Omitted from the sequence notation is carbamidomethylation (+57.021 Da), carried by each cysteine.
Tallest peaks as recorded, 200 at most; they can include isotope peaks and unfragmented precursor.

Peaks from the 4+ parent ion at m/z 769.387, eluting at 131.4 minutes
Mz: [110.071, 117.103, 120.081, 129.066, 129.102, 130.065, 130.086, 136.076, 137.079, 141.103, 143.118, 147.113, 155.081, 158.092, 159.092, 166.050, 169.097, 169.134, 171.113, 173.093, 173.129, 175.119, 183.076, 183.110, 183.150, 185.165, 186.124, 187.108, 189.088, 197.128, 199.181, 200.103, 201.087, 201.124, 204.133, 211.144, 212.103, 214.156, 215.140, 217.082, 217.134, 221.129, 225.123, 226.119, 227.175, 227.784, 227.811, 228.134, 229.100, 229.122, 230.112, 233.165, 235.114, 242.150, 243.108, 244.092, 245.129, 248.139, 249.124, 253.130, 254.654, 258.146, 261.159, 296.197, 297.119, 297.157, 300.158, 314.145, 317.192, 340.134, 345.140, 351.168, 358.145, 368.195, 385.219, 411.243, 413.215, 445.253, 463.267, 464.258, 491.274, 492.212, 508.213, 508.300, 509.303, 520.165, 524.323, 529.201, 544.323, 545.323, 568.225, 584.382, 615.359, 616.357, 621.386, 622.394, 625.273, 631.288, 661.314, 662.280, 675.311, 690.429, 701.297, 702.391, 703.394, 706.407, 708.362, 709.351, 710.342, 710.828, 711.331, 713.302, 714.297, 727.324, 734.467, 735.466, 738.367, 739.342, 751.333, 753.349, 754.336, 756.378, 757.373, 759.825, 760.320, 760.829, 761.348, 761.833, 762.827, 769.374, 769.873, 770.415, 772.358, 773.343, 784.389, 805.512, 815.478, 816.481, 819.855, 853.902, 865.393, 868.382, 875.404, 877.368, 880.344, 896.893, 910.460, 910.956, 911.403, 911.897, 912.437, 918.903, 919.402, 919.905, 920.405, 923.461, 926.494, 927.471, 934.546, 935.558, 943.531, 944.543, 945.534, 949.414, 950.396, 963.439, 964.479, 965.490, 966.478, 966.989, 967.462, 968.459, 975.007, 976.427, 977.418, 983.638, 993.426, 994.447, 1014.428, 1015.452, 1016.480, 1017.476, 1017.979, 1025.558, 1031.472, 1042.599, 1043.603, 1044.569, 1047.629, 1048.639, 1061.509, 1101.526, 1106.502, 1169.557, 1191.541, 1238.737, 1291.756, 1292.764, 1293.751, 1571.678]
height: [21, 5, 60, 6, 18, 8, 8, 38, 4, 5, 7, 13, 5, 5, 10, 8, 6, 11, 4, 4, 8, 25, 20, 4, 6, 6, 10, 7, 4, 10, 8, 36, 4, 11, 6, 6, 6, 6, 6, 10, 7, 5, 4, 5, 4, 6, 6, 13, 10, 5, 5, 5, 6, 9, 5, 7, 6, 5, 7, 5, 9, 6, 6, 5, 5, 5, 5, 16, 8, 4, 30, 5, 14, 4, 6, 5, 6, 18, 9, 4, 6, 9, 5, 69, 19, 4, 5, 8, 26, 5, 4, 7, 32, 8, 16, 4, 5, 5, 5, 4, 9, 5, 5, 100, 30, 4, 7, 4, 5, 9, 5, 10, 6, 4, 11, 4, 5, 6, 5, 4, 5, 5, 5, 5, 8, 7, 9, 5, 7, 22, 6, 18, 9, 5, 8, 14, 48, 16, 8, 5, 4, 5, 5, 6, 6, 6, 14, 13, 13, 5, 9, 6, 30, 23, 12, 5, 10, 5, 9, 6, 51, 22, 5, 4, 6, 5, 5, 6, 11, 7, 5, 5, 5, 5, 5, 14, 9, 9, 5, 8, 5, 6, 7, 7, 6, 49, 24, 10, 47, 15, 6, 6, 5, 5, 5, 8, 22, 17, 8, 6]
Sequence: AQNVTLEAILQNATSDNPVVQLSAVQAAR + an iron(III) ion in place of three protons (+52.911 Da) (site open) [fairly confident]
Protein: Importin subunit alpha-4 (Kpna3, O35344)
Fragment assignments:
- 175.119: y1
- 317.192: y3
- 445.253: y4
- 544.323: y5
- 615.359: y6
- 702.391: y7
- 815.478: y8
- 943.531: y9
- 1042.599: y10
- 1238.737: y12
- 200.103: b2
- 314.145: b3
- 413.215: b4
- 880.344: b8
- 993.426: b9
- 1106.502: b10
- 158.092: y1-NH3
- 926.494: y9-NH3
- 463.267: y9-H2O^2
- 1025.558: y10-NH3
- 183.076: b2-NH3
- 297.119: b3-NH3
- 385.219: a4
- 258.146: SAV internal
- 296.197: PVV internal
- 545.323: y5 isotope
- 616.357: y6 isotope
- 703.394: y7 isotope
- 816.481: y8 isotope
- 944.543: y9 isotope
- 1043.603: y10 isotope

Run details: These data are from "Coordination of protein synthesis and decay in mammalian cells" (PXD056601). Species of origin: Mus musculus. Protein digestion was performed with trypsin. The instrument in this experiment was Orbitrap Exploris 480; ions were fragmented by HCD.